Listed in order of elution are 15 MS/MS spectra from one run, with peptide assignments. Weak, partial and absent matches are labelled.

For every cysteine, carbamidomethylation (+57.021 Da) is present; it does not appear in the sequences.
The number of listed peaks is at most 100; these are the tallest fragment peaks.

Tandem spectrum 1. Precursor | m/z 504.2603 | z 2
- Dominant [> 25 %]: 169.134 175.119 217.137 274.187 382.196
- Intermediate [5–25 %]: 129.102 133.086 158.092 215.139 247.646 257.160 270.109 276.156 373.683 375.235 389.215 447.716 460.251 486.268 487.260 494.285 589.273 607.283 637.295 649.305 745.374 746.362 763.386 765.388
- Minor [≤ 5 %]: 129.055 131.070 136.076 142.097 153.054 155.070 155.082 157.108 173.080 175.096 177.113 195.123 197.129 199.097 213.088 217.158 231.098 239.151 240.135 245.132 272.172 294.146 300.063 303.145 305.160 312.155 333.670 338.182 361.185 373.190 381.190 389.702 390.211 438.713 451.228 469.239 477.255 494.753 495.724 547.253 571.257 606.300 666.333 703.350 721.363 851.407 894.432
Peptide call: LMPGDYRR (98%)
Formula: C43H70N14O12S; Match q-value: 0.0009; From protein: Gamma-crystallin D (CRYGD, P07320); Organism: Homo sapiens
Peak annotations: immonium Y (136.076); internal PG (155.082); y1-H2O (157.108); y1-NH3 (158.092); y1 (175.119); a2 (217.137); b2 (245.132); internal PGD (270.109); y4^2 (305.160); y5^2 (333.670); y6-H2O^2 (373.190); y6-NH3^2 (373.683); y6^2 (382.196); y7-H2O^2 (438.713); y7^2 (447.716); y3-NH3 (477.255); y3 (494.285); internal PGDYR (589.273); y5-NH3 (649.305); y5 (666.333); y6-H2O (745.374); y6-NH3 (746.362); y6 (763.386); y7 (894.432)

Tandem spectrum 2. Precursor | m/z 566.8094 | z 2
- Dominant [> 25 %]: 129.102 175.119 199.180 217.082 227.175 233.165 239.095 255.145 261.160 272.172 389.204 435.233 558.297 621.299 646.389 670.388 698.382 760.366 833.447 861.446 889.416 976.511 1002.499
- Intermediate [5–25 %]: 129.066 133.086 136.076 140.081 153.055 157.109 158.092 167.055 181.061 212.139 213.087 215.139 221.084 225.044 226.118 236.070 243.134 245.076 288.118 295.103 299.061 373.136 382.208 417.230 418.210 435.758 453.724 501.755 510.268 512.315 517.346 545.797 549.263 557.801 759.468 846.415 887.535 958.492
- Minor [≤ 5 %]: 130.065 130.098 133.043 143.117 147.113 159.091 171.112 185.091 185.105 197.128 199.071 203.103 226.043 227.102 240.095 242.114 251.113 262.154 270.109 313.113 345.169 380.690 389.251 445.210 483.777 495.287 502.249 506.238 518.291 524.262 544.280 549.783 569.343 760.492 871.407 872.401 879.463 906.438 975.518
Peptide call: ILERGEYPR (99%)
Formula: C50H81N15O15; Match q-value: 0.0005; From protein: Beta-crystallin A3 (CRYBA1, P05813); Organism: Homo sapiens
Peak annotations: immonium Y (136.076); y1-H2O (157.109); y1-NH3 (158.092); y1 (175.119); a2 (199.180); internal LE-CO (215.139); b2 (227.175); internal LE (243.134); y2-NH3 (255.145); y2 (272.172); y6-NH3^2 (380.690); y6^2 (389.204); y3-NH3 (418.210); y3 (435.233); y7-NH3^2 (445.210); y7^2 (453.724); b4-NH3 (495.287); y8-NH3^2 (501.755); internal RGEY (506.238); y8^2 (510.268); b4 (512.315); parent-H2O^2 (557.801); parent-NH3^2 (558.297); b5 (569.343); y5 (621.299); a6 (670.388); b6 (698.382); a7 (833.447); b7 (861.446); y7-NH3 (889.416); y7 (906.438); b8 (958.492); y8-NH3 (1002.499)

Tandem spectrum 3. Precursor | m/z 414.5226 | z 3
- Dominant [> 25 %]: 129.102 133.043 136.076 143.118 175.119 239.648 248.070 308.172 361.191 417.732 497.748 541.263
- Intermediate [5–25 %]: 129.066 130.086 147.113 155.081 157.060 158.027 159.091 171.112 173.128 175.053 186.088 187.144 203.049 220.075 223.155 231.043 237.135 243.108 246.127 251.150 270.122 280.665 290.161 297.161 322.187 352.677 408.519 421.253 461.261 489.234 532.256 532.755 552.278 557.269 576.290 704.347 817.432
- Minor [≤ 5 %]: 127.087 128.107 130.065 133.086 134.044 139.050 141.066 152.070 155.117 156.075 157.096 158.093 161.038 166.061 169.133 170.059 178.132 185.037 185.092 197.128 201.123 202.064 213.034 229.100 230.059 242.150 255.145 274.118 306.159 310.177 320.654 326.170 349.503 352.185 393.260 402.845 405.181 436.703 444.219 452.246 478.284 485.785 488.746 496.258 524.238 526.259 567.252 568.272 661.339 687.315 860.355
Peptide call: CSCLQDRFR (99%)
Formula: C49H80N18O16S2; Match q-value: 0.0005; From protein: Gamma-crystallin D (CRYGD, P07320); Organism: Homo sapiens
Peak annotations: a1 (133.043); y1-NH3 (158.093); y1 (175.119); a2 (220.075); b2-H2O (230.059); y3^2 (239.648); internal LQ (242.150); b2 (248.070); y4^2 (297.161); y2 (322.187); y5-H2O^2 (352.185); y5-NH3^2 (352.677); y5^2 (361.191); parent-H2O^3 (408.519); y6^2 (417.732); y3-NH3 (461.261); y3 (478.284); y7-H2O^2 (488.746); y7-NH3^2 (489.234); y7^2 (497.748); y8-H2O^2 (532.256); y8-NH3^2 (532.755); y8^2 (541.263); y4-NH3 (576.290); y5-NH3 (704.347); y6-NH3 (817.432)

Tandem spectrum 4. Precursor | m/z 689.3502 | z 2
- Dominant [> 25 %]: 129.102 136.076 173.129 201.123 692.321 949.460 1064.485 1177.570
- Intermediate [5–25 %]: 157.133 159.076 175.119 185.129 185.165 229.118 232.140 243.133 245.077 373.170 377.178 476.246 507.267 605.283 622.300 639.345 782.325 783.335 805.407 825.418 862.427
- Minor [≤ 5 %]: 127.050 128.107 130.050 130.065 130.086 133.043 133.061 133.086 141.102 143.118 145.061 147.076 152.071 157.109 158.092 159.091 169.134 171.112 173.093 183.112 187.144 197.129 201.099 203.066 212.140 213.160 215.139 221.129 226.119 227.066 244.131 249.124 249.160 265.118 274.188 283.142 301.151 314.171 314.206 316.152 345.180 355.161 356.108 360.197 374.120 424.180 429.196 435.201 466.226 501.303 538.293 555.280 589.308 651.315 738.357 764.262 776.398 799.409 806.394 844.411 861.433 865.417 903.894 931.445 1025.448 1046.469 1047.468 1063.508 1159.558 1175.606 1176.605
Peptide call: TVLDSGISEVRSD (99%)
Formula: C56H96N16O24; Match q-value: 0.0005; From protein: Alpha-crystallin A chain (CRYAA, P02489); Organism: Homo sapiens
Peak annotations: internal SG-H2O (127.050); internal GI-CO (143.118); internal SG (145.061); internal GI (171.112); a2 (173.129); b2-H2O (183.112); internal VL-CO (185.165); b2 (201.123); y2-H2O (203.066); internal VL (213.160); internal LD (229.118); b3 (314.206); internal LDS (316.152); internal LDSG (373.170); y3 (377.178); y9-H2O^2 (466.226); y4 (476.246); b6-H2O (555.280); y5 (605.283); y6 (692.321); y7 (805.407); y8-H2O (844.411); y8 (862.427); y9-H2O (931.445); y9 (949.460); y10-H2O (1046.469); y10-NH3 (1047.468); y10 (1064.485); y11-H2O (1159.558); y11 (1177.570)

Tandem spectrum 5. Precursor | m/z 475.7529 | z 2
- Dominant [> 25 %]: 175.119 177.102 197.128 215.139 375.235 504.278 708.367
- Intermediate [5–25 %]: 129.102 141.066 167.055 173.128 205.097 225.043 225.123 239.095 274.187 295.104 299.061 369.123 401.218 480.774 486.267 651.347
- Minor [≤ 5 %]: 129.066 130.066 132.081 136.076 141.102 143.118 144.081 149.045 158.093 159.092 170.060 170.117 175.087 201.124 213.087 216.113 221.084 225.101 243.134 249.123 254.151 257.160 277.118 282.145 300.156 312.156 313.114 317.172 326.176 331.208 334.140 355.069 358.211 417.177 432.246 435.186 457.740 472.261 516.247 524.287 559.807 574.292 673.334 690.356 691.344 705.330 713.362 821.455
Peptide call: ELGFETVR (99%)
Formula: C42H67N11O14; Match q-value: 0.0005; From protein: Beta-crystallin A4 (CRYBA4, P53673); Organism: Homo sapiens
Peak annotations: y1-NH3 (158.093); internal TV-CO (173.128); y1 (175.119); internal GF-CO (177.102); internal TV (201.124); internal GF (205.097); a2 (215.139); b2-H2O (225.123); b2 (243.134); internal FE-CO (249.123); y2-NH3 (257.160); y2 (274.187); internal FE (277.118); b3-H2O (282.145); b3 (300.156); y5-H2O^2 (317.172); y5^2 (326.176); internal GFE (334.140); y3-NH3 (358.211); y3 (375.235); internal GFET (435.186); y4-H2O (486.267); y4 (504.278); y5 (651.347); y6-H2O (690.356); y6-NH3 (691.344); y6 (708.367); y7 (821.455)

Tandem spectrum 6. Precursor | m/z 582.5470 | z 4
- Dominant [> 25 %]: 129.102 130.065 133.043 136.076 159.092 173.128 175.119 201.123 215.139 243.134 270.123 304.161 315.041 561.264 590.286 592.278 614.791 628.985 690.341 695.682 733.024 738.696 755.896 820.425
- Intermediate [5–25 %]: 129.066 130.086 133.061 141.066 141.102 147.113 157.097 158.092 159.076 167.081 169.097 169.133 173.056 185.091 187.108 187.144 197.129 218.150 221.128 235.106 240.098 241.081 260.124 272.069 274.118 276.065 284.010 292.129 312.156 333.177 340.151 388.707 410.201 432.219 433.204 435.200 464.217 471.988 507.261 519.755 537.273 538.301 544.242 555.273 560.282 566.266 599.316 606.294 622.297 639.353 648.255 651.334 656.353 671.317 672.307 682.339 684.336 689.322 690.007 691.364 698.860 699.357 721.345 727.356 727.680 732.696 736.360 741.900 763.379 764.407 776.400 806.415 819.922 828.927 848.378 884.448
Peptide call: LEAELREIRAEAEQQQQ(+0.98)ER (45%) / LEAELREIRAEAEQQ(+0.98)QQER (40%) / LEAELREIRAEAEQQQ(+0.98)QER (15%)
Localization is not certain.
From protein: Phakinin (BFSP2, Q13515); Organism: Homo sapiens
Peak annotations for the leading candidate: y1-NH3 (158.092); y1 (175.119); a2 (215.139); b2 (243.134); y2 (304.161); y3 (433.204); y4-NH3 (544.242); y4 (561.264); y15^3 (628.985); y5-H2O (671.317); y5 (689.322); y17^3 (695.682); y18^3 (738.696); b13^2 (755.896); b14^2 (819.922); b14^2+i (820.425)

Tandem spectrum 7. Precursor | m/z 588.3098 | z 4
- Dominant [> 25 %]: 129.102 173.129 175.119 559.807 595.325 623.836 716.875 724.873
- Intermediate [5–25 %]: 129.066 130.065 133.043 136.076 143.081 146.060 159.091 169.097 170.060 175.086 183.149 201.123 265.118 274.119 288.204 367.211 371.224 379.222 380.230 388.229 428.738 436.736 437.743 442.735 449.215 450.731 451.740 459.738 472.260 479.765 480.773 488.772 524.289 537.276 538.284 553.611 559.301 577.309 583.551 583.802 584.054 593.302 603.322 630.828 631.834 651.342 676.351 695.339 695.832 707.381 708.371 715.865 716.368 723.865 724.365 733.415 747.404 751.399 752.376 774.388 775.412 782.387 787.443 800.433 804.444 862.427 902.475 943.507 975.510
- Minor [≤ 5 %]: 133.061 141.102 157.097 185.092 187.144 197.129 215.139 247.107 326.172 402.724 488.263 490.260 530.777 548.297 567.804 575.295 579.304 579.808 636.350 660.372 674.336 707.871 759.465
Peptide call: EYRKPIDW(+15.99)GAASPAVQSFRR (70%)
Peak annotations: internal GA (129.066); immonium Y (136.076); internal PA-CO (141.102); internal AA (143.081); internal SP-CO (157.097); immonium W (159.091); internal PA (169.097); y1 (175.119); internal SP (185.092); a2 (265.118); internal PID (326.172); b7-H2O^2 (442.735); b3 (449.215); b7^2 (451.740); y8-NH3^2 (472.260); y8^2 (480.773); y9^2 (524.289); y4-NH3 (548.297); b4-H2O (559.301); y10^2 (559.807); b4 (577.309); parent-H2O^4 (583.802); parent-NH3^4 (584.054); y11^2 (595.325); y12^2 (623.836); y5-NH3 (676.351); y13-H2O^2 (715.865); y13-H2O^2+i (716.368); y13^2 (724.873); y14^2 (782.387); b6 (787.443); b7 (902.475); y8-NH3 (943.507)

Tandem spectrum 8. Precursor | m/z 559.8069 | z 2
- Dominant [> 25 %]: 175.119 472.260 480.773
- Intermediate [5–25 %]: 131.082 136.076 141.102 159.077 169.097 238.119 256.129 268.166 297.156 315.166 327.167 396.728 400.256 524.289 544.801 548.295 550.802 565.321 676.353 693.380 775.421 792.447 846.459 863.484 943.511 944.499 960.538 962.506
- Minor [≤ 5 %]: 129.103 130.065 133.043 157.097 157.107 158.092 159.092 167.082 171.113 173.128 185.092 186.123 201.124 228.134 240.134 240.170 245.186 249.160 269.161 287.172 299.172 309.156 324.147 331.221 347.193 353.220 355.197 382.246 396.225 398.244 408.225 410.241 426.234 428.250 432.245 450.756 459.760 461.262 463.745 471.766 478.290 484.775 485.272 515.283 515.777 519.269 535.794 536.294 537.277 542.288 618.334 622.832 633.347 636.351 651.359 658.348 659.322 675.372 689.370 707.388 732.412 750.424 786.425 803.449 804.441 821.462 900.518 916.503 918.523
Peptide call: ASPAVQSFRR (99%)
Formula: C48H79N17O14; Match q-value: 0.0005; From protein: Gamma-crystallin S (CRYGS, P22914); Organism: Homo sapiens
Peak annotations: a2 (131.082); internal PA-CO (141.102); internal SP-CO (157.097); y1-H2O (157.107); y1-NH3 (158.092); b2 (159.077); internal SP-H2O (167.082); internal PA (169.097); internal AV (171.113); y1 (175.119); internal SP (185.092); a3 (228.134); b3-H2O (238.119); b3 (256.129); internal PAV (268.166); internal VQS-H2O (297.156); a4 (299.172); b4-H2O (309.156); internal VQS (315.166); b4 (327.167); y2 (331.221); y5^2 (347.193); internal SPAV (355.197); internal PAVQ (396.225); y6^2 (396.728); b5-H2O (408.225); b5 (426.234); y7^2 (432.245); y3-NH3 (461.262); b9-H2O^2 (463.745); y8-H2O^2 (471.766); y8-NH3^2 (472.260); y3 (478.290); y8^2 (480.773); y9-H2O^2 (515.283); y9-NH3^2 (515.777); internal QSFR (519.269); y9^2 (524.289); y4-NH3 (548.295); parent-H2O^2 (550.802); y4 (565.321); y5-H2O (675.372); y5-NH3 (676.353); y5 (693.380); y6-NH3 (775.421); y6 (792.447); y7-NH3 (846.459); y7 (863.484); a9 (916.503); y8-NH3 (943.511); b9 (944.499); y8 (960.538)

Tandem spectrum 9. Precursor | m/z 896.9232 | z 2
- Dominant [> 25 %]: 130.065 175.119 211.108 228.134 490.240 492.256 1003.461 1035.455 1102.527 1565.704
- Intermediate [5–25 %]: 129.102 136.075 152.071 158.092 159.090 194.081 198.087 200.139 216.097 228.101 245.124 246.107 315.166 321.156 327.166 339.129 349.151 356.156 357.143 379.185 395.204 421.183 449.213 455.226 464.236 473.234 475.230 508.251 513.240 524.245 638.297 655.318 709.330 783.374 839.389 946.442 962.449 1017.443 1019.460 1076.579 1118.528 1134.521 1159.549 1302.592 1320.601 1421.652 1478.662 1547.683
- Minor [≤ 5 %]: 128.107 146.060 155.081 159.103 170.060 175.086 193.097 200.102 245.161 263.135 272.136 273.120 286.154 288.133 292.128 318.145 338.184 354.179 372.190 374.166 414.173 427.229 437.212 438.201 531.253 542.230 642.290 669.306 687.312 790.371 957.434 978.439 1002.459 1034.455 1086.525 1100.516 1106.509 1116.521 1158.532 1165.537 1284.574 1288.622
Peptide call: VQSGTW(+31.99)VGYQYPGYR (60%)
Peak annotations: immonium Y (136.075); internal PG (155.081); y1-NH3 (158.092); immonium W (159.090); y1 (175.119); internal QS-H2O (198.087); a2 (200.139); b2-NH3 (211.108); internal QS (216.097); b2 (228.134); internal SGT (246.107); internal QSG (273.120); internal YQ (292.128); b3 (315.166); internal W(+31.99)V (318.145); y2-NH3 (321.156); y2 (338.184); internal GYQ (349.151); b4-H2O (354.179); b4 (372.190); internal QSGT (374.166); y3 (395.204); b5-H2O (455.226); b5 (473.234); y4-NH3 (475.230); y4 (492.256); y5-NH3 (638.297); y5 (655.318); y6 (783.374); b7 (790.371); y7 (946.442); y8 (1003.461); y9 (1102.527); y10 (1320.601); y11 (1421.652); y12 (1478.662); y13-H2O (1547.683); y13 (1565.704)

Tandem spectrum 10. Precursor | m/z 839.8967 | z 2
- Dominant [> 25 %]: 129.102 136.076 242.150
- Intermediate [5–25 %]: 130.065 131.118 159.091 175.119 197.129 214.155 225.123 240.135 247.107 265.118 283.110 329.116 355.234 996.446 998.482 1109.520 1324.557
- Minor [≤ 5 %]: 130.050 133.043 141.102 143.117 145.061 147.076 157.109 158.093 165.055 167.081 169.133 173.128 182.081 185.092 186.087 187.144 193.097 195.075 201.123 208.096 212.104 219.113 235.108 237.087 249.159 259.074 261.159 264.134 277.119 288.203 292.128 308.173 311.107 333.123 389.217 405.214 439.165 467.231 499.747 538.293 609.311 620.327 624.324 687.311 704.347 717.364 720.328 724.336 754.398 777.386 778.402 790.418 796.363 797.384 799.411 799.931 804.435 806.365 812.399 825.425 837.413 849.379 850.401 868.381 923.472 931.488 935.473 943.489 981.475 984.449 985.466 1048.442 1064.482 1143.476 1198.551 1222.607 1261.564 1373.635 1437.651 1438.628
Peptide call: IQIFEKGDFSGQM(+15.99)Y (99%)
Formula: C76H111N17O24S; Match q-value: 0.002; From protein: Gamma-crystallin S (CRYGS, P22914); Organism: Homo sapiens
Peak annotations: immonium Y (136.076); y1 (182.081); a2 (214.155); b2-NH3 (225.123); b2 (242.150); y2-CH4SO (265.118); internal FSG (292.128); y2-H2O (311.107); y2 (329.116); internal GQM(+15.99) (333.123); b3 (355.234); internal QIF (389.217); internal FEK (405.214); y3-H2O (439.165); b8 (931.488); y9 (1048.442); b11 (1222.607); y11 (1324.557); y12-CH4SO (1373.635)

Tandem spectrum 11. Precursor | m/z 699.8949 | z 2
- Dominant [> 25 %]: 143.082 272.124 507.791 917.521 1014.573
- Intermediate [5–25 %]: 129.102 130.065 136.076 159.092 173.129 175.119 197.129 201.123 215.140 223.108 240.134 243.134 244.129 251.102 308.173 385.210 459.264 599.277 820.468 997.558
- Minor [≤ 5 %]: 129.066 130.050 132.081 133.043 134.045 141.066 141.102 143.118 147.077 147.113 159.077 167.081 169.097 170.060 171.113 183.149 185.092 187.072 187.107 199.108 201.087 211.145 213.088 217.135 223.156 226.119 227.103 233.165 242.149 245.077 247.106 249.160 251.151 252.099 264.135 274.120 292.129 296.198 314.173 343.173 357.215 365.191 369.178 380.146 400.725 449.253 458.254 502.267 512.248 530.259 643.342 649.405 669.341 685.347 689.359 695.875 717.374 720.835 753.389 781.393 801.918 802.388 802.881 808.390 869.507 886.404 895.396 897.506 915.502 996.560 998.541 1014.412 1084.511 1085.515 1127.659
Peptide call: AAELPPGNYRLVV (99%)
Formula: C64H103N17O18; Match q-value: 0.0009; From protein: Beta-crystallin B1 (CRYBB1, P53674); Organism: Homo sapiens
Peak annotations: immonium Y (136.076); b2 (143.082); internal LP-CO (183.149); internal AE (201.087); internal LP (211.145); internal EL-CO (215.140); internal EL (243.134); a3 (244.129); b3 (272.124); internal AEL (314.173); a4 (357.215); b4 (385.210); y8^2 (459.264); y9^2 (507.791); y5 (649.405); internal PPGNYR (685.347); y7 (820.468); y8 (917.521); y9 (1014.573); y10 (1127.659)

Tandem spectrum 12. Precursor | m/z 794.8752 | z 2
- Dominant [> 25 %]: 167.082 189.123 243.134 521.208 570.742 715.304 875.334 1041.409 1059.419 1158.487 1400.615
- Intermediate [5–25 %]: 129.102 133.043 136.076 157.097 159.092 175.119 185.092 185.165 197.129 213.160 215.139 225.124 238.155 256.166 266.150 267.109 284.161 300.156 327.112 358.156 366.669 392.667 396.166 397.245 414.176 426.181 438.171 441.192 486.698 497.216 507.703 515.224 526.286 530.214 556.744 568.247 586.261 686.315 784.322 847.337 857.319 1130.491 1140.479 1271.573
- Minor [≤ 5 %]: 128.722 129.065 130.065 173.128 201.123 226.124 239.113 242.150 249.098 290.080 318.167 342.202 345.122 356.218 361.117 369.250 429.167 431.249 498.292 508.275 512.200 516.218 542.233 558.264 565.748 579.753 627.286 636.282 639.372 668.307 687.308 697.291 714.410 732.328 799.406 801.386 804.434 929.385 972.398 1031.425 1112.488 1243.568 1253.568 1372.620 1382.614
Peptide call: HEFTAECPSVLELG (99%)
Formula: C69H105N17O24S; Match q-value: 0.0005; From protein: Beta-crystallin A4 (CRYBA4, P53673); Organism: Homo sapiens
Peak annotations: immonium C(cam) (133.043); internal PS-CO (157.097); internal PS-H2O (167.082); internal PS (185.092); internal VL-CO (185.165); y2 (189.123); internal VL (213.160); internal LE-CO (215.139); internal LE-H2O (225.124); a2 (239.113); internal LE (243.134); b2-H2O (249.098); internal PSV-H2O (266.150); b2 (267.109); internal PSV (284.161); internal EC (290.080); y3-H2O (300.156); y3 (318.167); internal CPS-H2O (327.112); internal VLE (342.202); internal CPS (345.122); internal LEL (356.218); internal AEC (361.117); b3-H2O (396.166); internal PSVL (397.245); b3 (414.176); b7-H2O^2 (429.167); y4 (431.249); b7^2 (438.171); b8^2 (486.698); b4-H2O (497.216); b4 (515.224); b9-H2O^2 (521.208); internal PSVLE (526.286); b9^2 (530.214); a5 (558.264); b5-H2O (568.247); b10-H2O^2 (570.742); b10^2 (579.753); b5 (586.261); b11-H2O^2 (627.286); internal PSVLEL (639.372); a6 (687.308); b6-H2O (697.291); y7 (714.410); b6 (715.304); a7 (847.337); b7-H2O (857.319); b7 (875.334); a9 (1031.425); b9-H2O (1041.409); b9 (1059.419); a10 (1130.491); b10-H2O (1140.479); b10 (1158.487); b11-H2O (1253.568); b11 (1271.573); a12 (1372.620); b12-H2O (1382.614); b12 (1400.615)

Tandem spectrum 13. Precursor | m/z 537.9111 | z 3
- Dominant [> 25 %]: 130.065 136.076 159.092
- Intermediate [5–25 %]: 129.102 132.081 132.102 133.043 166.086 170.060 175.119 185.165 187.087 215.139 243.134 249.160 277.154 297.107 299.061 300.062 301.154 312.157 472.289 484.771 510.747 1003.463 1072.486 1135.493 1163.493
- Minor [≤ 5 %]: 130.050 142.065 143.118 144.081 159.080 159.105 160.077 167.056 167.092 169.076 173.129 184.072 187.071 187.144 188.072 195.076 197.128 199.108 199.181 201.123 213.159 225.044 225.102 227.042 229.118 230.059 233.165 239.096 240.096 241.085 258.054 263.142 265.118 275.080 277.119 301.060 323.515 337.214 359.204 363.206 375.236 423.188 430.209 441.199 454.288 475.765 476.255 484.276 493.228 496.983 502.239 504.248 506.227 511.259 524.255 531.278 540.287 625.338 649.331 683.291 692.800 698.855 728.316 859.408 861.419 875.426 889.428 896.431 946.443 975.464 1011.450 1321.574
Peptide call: CNSIRVESGCWML (40%) / CNSIRVESGCWMI (40%)
I/L variants: identical fragment masses.
Peak annotations for the leading candidate: y1 (132.102); a1 (133.043); immonium W (159.092); b2-NH3 (258.054); y2 (263.142); b2 (275.080); b7^2 (430.209); b9-H2O^2 (493.228); b9^2 (502.239); b7 (859.408); b8 (946.443); a9 (975.464); b9 (1003.463); a10 (1135.493); b10 (1163.493)

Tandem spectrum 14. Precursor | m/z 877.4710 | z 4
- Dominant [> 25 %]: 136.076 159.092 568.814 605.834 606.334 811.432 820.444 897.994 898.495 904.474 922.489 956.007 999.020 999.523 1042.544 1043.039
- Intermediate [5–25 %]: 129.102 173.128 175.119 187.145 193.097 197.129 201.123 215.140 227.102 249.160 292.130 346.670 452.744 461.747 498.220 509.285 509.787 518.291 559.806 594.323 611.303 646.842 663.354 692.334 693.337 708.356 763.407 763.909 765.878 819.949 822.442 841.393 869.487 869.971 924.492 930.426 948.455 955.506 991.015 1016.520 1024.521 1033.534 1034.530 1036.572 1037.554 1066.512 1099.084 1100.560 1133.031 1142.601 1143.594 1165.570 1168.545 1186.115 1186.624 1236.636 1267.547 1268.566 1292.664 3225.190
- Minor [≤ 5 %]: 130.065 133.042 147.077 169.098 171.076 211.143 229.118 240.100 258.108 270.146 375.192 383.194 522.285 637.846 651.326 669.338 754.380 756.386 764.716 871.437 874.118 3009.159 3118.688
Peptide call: IPADVDPLTITSSLSSDGVLTVN(+0.98)GPRKQVSGPER (98%)
Formula: C150H252N42O54; From protein: Alpha-crystallin B chain (CRYAB, P02511); Organism: Homo sapiens
Peak annotations: y1 (175.119); b2 (211.143); internal PADV (383.194); internal PADVD (498.220); y10-NH3^2 (568.814); y11^2 (605.834); b6 (611.303); y12^2 (663.354); b7 (708.356); y7-H2O (754.380); y14^2 (763.407); y14^2+i (763.909); y15-NH3^2 (811.432); y15^2 (819.949); y15^2+i (820.444); y16^2 (869.487); y17^2 (897.994); y17^2+i (898.495); b9-H2O (904.474); b9 (922.489); y18^2 (955.506); y18^2+i (956.007); y19^2 (999.020); y19^2+i (999.523); y20-H2O^2 (1033.534); y30^3 (1037.554); y20^2 (1042.544); y20^2+i (1043.039); y21^2 (1099.084); y22^2 (1142.601); y23^2 (1186.115); y24^2 (1236.636); b13-H2O (1292.664)

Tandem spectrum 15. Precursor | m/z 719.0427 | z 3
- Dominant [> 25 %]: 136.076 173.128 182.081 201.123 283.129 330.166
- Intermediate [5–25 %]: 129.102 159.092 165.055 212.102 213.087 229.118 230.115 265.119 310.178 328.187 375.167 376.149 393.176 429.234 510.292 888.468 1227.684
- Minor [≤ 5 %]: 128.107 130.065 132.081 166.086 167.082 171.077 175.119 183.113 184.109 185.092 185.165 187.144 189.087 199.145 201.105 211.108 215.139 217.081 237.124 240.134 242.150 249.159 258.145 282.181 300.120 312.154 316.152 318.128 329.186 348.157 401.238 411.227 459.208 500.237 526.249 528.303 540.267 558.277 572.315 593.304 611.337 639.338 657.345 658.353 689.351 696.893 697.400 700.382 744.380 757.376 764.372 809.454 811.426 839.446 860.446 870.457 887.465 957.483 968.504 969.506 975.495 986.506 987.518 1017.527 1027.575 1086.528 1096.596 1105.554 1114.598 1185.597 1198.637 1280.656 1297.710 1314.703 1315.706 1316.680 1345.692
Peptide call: TVEVVESIEKISTESIQTY (99%)
Formula: C94H155N21O36; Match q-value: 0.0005; From protein: Filensin (BFSP1, Q12934); Organism: Homo sapiens
Peak annotations: immonium Y (136.076); internal ST-H2O (171.077); a2 (173.128); y1 (182.081); b2-H2O (183.113); internal ST (189.087); internal VV (199.145); b2 (201.123); internal VE-H2O (211.108); internal QT-H2O (212.102); internal ES (217.081); internal VE (229.118); internal QT (230.115); internal EK-H2O (240.134); internal IQ (242.150); internal EK (258.145); y2-H2O (265.119); y2 (283.129); internal STE-H2O (300.120); internal VEV-H2O (310.178); b3-H2O (312.154); internal VES (316.152); internal STE (318.128); internal VEV (328.187); b3 (330.166); y3-H2O (393.176); a4 (401.238); b4-H2O (411.227); b4 (429.234); internal ESIE (459.208); b5-H2O (510.292); b5 (528.303); b6-H2O (639.338); b6 (657.345); b7 (744.380); b8-H2O (839.446); b9 (986.506); b18^2 (987.518); b10-H2O (1096.596); b10 (1114.598); b11 (1227.684); b12 (1314.703); b12+i (1315.706)

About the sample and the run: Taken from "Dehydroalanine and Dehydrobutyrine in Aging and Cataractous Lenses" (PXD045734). Sample source (organism): Homo sapiens. Sample details: material: lens fiber cells; extract: urea-insoluble fraction; lens region: outer nucleus. The sample was digested using trypsin. Instrument used: Q Exactive. Fragmentation used: HCD.